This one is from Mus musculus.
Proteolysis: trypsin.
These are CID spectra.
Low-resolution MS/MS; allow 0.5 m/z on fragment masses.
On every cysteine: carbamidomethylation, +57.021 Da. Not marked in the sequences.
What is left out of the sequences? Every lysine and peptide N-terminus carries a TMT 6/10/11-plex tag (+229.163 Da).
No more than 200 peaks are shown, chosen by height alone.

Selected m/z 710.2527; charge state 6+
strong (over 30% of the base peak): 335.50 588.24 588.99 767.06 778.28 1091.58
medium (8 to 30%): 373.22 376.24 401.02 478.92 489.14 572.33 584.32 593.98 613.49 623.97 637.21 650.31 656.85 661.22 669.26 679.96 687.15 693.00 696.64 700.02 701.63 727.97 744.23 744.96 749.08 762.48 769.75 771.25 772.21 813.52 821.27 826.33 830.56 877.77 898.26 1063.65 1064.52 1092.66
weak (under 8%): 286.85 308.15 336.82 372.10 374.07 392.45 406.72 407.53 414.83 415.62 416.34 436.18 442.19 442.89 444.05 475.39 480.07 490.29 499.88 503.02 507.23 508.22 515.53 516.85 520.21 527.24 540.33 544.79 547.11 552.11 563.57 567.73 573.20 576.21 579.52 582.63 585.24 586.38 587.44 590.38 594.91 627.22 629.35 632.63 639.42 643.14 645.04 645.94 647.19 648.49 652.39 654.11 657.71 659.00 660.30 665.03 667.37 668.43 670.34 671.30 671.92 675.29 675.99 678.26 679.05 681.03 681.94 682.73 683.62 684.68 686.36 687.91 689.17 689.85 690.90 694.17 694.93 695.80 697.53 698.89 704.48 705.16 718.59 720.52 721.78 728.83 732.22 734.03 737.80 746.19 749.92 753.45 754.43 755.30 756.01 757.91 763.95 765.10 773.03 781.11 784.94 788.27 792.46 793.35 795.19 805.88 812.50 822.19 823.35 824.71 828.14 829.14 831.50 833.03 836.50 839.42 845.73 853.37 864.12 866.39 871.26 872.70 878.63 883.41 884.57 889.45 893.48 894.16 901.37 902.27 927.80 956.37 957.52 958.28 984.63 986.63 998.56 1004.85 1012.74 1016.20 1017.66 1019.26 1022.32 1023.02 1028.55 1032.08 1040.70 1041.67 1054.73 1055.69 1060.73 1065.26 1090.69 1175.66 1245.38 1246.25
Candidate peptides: {"LLQPFQPGSKPPFLATPPLPPLQSAPPPSQPPVK": "high"}
Mods: only the fixed ones
Chemical formula: C195[13C]12H326N43[15N]3O49
Precursor error: -0.5 ppm
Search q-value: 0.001
From protein: BCL11 transcription factor A (Bcl11a, Q9QYE3)
Species: Mus musculus
Precursor neutral mass: 4255.473 Da
Order not shown by the fragments: L1-Q3, P4-K10, P11-T16, P17-S24, S29-Q30
Marked peaks: {"588.24": "y9 2+", "335.50": "y4 2+", "1091.58": "b16 2+", "778.28": "b10 2+", "584.32": "b3", "669.26": "y4", "376.24": "y1", "623.97": "y10 2+", "572.33": "y3", "585.24": "b3 isotope", "884.57": "y6", "670.34": "y4 isotope", "573.20": "y3 isotope", "475.39": "y2", "1175.66": "y9"}